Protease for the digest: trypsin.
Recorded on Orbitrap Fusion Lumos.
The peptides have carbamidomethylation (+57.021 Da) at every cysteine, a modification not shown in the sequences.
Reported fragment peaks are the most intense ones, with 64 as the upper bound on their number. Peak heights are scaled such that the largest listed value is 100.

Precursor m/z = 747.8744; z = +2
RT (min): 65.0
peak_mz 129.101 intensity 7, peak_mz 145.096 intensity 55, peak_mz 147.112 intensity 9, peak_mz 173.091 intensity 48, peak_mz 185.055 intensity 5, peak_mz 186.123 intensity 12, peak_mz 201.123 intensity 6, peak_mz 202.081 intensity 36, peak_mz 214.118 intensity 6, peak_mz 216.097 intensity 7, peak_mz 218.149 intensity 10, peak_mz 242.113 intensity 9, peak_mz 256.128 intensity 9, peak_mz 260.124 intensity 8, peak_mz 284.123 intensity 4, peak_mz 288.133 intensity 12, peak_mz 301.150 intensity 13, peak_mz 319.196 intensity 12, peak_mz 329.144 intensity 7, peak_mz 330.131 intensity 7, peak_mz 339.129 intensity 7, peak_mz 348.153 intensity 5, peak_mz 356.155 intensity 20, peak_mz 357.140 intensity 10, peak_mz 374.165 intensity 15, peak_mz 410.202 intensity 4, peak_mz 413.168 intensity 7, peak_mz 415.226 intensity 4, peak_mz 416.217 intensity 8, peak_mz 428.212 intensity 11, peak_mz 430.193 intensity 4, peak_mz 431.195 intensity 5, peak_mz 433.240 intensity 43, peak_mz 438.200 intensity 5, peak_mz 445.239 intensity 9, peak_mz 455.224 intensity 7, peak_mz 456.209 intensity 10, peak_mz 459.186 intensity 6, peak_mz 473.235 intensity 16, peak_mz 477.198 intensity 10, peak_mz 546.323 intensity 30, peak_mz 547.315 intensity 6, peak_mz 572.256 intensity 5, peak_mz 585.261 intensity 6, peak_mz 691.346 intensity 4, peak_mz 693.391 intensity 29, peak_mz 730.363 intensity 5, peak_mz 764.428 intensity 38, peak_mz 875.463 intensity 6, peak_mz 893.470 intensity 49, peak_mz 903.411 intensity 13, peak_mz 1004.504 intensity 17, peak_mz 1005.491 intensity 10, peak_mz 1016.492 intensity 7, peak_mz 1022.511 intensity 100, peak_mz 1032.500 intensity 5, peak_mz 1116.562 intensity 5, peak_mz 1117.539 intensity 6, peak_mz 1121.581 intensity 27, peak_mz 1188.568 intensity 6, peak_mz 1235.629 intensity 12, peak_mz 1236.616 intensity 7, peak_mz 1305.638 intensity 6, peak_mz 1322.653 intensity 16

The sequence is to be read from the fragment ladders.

A precursor at m/z 747.8744 with charge 2+ means a neutral mass of 1493.734 Da.

Starting from water plus a proton (19.018), the y series reads from the C-terminus:
y1 147.112: +128.094 = K
y2 218.149: +71.037 = A
y3 319.196: +101.047 = T
y4 433.240: +114.044 = N
y5 546.323: +113.083 = L/I
y6 693.391: +147.068 = F
y7 764.428: +71.037 = A
y8 893.470: +129.042 = E
y9 1022.511: +129.041 = E
y10 1121.581: +99.070 = V
y11 1235.629: +114.048 = N
y12 1322.653: +87.024 = S
From the last y ion to the intact peptide (MH+): 172.09 = a gap consistent with A + T

b series | from N-terminus | start H+ (1.007):
b2 173.091: +172.084 = a gap consistent with A + T
b3 260.124: +87.033 = S
b4 374.165: +114.041 = N
b5 473.235: +99.070 = V

Result: <gap 172.084>SNVEEAFLNTAK, incomplete where a mass is shown. Each L may be isoleucine.

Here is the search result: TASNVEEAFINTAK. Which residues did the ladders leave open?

The gap of 172.084 is TA, calculated 172.085.
Total: 1493.736 Da calculated, 1493.734 Da from the precursor.

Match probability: 0.99
Peak annotations: 129.10 -> y1-H2O, 145.10 -> a2, 147.11 -> y1, 173.09 -> b2, 186.12 -> int NV-CO, 201.12 -> y2-NH3, 202.08 -> int SN, 214.12 -> int NV, 216.10 -> int NT, 218.15 -> y2, 242.11 -> b3-H2O, 260.12 -> b3, 301.15 -> int SNV, 319.20 -> y3, 330.13 -> int EEA, 348.15 -> int EAF, 356.16 -> b4-H2O, 357.14 -> b4-NH3, 374.17 -> b4, 415.23 -> y4-H2O, 416.22 -> y4-NH3, 430.19 -> int SNVE, 433.24 -> y4, 445.24 -> a5, 455.22 -> b5-H2O, 456.21 -> b5-NH3, 473.24 -> b5, 477.20 -> int EEAF, 546.32 -> y5, 693.39 -> y6, 764.43 -> y7, 875.46 -> y8-H2O, 893.47 -> y8, 1004.50 -> y9-H2O, 1005.49 -> y9-NH3, 1022.51 -> y9, 1121.58 -> y10, 1235.63 -> y11, 1305.64 -> y12-NH3, 1322.65 -> y12